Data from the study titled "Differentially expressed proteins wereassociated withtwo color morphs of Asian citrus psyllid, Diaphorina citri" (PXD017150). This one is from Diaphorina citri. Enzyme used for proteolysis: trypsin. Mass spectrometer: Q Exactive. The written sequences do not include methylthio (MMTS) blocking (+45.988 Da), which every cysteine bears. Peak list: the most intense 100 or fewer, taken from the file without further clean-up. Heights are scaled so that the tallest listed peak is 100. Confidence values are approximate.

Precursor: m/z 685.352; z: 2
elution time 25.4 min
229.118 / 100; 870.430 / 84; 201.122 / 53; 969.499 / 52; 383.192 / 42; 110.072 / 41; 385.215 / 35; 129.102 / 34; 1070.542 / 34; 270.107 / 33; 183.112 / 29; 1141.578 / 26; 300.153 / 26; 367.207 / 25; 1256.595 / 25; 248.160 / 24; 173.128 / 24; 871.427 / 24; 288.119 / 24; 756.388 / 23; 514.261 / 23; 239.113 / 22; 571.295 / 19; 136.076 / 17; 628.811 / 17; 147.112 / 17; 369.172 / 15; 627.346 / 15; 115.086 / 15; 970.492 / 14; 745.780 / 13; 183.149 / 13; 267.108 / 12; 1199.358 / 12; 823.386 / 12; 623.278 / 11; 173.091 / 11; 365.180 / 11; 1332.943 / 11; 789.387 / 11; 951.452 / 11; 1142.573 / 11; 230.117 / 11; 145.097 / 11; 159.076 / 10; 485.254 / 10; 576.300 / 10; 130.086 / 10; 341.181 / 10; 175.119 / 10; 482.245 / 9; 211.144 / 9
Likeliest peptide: IDATVNELEHTK 0.99
Modifications: none
Chemical formula: C58H96N16O22
Calculated mass: 1368.6885 Da
Matched intensity: 75%
Bond coverage: 11 of 11
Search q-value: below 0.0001
From protein: protein disulfide-isomerase (LOC103513225, A0A3Q0J1G5)
Neutral mass: 1368.689 Da
Residues whose order the peaks leave open: none
Annotation: y1 = 147.112, y2 = 248.160, y3 = 385.215, y4 = 514.261, y5 = 627.346, y6 = 756.388, y7 = 870.430, y8 = 969.499, y8²⁺ = 485.254, y9 = 1070.542, y10 = 1141.578, y10²⁺ = 571.295, y11 = 1256.595, y11²⁺ = 628.811, b2 = 229.118, b3 = 300.153, y1-H2O = 129.102, y1-NH3 = 130.086, y3-H2O = 367.207, b4-H2O = 383.192, a2 = 201.122, internal-AT-CO = 145.097, internal-AT = 173.091, internal-HT = 239.113, internal-EH = 267.108, internal-DAT-H2O = 270.107, internal-DAT = 288.119, imm. H = 110.072, y7 M+1 = 871.427, y10 M+1 = 1142.573